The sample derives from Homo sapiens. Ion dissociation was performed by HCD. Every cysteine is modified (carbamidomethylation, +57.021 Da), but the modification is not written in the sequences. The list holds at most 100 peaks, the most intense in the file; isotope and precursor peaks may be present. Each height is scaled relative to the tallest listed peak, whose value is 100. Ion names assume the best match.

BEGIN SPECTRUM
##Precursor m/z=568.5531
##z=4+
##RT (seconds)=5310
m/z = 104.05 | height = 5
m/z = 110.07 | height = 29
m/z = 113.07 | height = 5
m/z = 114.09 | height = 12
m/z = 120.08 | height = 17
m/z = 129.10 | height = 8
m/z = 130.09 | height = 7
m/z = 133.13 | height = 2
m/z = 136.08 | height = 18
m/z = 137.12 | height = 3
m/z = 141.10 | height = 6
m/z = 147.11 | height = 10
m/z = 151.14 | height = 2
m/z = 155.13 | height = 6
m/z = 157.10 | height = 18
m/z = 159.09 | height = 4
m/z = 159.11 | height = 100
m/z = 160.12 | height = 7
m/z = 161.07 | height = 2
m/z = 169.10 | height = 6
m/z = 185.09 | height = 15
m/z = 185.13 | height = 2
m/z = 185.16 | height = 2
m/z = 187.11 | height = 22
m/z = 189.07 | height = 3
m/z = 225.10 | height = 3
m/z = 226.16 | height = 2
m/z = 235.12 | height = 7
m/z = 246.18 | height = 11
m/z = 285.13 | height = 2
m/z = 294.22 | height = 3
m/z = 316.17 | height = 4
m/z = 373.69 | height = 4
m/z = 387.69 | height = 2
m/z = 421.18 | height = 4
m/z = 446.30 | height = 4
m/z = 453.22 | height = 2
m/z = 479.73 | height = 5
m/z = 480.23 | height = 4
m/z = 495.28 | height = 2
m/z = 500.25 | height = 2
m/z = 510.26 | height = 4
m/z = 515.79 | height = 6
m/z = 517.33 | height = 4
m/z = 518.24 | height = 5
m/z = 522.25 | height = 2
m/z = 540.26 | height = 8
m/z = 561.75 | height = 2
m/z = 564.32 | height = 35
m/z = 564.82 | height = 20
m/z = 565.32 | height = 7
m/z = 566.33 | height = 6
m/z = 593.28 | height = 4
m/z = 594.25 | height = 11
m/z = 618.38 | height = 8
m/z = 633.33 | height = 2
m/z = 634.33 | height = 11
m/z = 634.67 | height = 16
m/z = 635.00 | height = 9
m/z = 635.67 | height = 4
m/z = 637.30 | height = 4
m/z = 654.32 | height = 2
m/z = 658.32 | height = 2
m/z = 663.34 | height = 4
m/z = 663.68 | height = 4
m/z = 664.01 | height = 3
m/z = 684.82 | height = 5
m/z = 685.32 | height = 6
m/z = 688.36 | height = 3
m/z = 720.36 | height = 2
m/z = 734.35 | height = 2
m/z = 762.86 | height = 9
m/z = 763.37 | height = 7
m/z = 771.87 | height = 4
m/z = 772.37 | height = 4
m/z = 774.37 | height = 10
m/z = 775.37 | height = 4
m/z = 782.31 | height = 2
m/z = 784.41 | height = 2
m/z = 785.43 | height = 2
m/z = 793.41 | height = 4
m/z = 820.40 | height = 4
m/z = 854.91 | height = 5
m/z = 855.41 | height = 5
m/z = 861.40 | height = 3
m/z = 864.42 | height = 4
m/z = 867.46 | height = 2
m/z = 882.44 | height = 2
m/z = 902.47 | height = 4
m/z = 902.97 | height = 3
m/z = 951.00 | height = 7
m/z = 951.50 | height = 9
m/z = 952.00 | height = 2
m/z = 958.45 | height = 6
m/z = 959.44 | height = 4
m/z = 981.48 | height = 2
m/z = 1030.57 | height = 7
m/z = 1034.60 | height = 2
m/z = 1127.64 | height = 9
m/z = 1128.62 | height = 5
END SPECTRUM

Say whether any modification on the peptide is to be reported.
No modifications to list.

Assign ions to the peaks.
ion	m/z
y1	147.11
y2	246.18
y4	446.30
y5	517.33
y6	618.38
y10	1030.57
y10²⁺	515.79
y11	1127.64
y11²⁺	564.32
y15²⁺	793.41
y17²⁺	902.47
y18²⁺	951.00
y18³⁺	634.33
y19³⁺	663.34
b2	187.11
y1-H2O	129.10
y1-NH3	130.09
y15-H2O²⁺	784.41
b2-H2O	169.10
a2	159.11
int. PS-CO	157.10
int. PS	185.09
int. HS	225.10
int. PH	235.12
int. FH	285.13
int. PAF	316.17
int. PAFH	453.22
int. PSPAF	500.25
int. PPSEV	510.26
int. PAFHS	540.26
int. PSPAFH	637.30
imm. H	110.07
imm. F	120.08
a2+i	160.12
y11²⁺+i	564.82
y11²⁺+2i	565.32
y18³⁺+i	634.67
y18³⁺+2i	635.00
y19³⁺+i	663.68
y19³⁺+2i	664.01
y17²⁺+i	902.97
y18²⁺+i	951.50
y18²⁺+2i	952.00

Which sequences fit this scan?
{"SVPSPAFHSPHPPSEVTASIVK": "fairly high"}

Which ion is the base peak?
Peak at m/z 159.11, assigned a2: the first 2 residues (SV), charge 1+, minus CO.